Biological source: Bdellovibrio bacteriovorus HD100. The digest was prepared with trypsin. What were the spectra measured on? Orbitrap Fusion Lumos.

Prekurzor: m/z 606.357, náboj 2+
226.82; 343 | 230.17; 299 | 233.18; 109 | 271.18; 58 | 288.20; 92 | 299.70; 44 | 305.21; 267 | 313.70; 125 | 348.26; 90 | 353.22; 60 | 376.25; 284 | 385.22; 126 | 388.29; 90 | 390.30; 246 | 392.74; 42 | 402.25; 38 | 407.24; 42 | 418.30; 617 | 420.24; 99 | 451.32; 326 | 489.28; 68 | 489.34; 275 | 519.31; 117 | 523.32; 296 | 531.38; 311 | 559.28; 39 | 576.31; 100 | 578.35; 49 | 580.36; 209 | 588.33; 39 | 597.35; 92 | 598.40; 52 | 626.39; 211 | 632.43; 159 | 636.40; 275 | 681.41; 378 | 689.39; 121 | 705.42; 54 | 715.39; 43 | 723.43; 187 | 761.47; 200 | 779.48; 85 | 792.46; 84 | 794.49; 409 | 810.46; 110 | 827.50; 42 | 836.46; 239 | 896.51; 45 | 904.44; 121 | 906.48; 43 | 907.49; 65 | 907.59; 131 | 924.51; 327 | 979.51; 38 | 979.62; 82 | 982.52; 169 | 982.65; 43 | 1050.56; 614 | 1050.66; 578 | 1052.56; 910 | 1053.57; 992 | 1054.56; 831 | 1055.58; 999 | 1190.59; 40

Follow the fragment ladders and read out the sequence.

For precursor m/z 606.357 and charge 2+: neutral mass 1210.699 Da.

The y series is read from the C-terminus and starts from water plus a proton (19.018):
y2 288.20: +269.18 = maybe L/I + R; order not shown
y3 402.25: +114.05 = N
y4 489.28: +87.03 = S
y5 576.31: +87.03 = S
y6 689.39: +113.08 = L/I
y7 836.46: +147.07 = F
MH+ minus the last y ion: 375.25 = A with the terminal +304.21

Start at 1.007 (a proton) and follow the b series from the N-terminus:
b1 376.25: +375.24 = A with the terminal +304.21
b2 523.32: +147.07 = F
b3 636.40: +113.08 = L/I
b4 723.43: +87.03 = S
b5 810.46: +87.03 = S
b6 924.51: +114.05 = N
The gap from the last b ion to the whole peptide (MH+, less water) is 269.19, which corresponds to maybe L/I + R; order not shown

So far the sequence reads (tmtpro)-AFLSSN{269.18}, with masses in place of the unread parts. Mass does not tell L from I, so L stands for either.

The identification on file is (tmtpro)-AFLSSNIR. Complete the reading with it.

IR accounts for the 269.18 gap (calc. 269.185).
The peptide's calculated mass is 1210.699 Da.

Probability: 99%
Marked peaks: 924.51 is b6+; 523.32 is b2+; 376.25 is b1+; 636.40 is b3+; 305.21 is cleaved tag; 836.46 is y7+; 723.43 is b4+; 385.22 is y3-NH3+; 689.39 is y6+; 810.46 is b5+; 576.31 is y5+; 288.20 is y2+; 597.35 is precursor-H2O++; 348.26 is a1+; 792.46 is b5-H2O+; 489.28 is y4+; 271.18 is y2-NH3+; 705.42 is b4-H2O+; 896.51 is a6+; 559.28 is y5-NH3+; 402.25 is y3+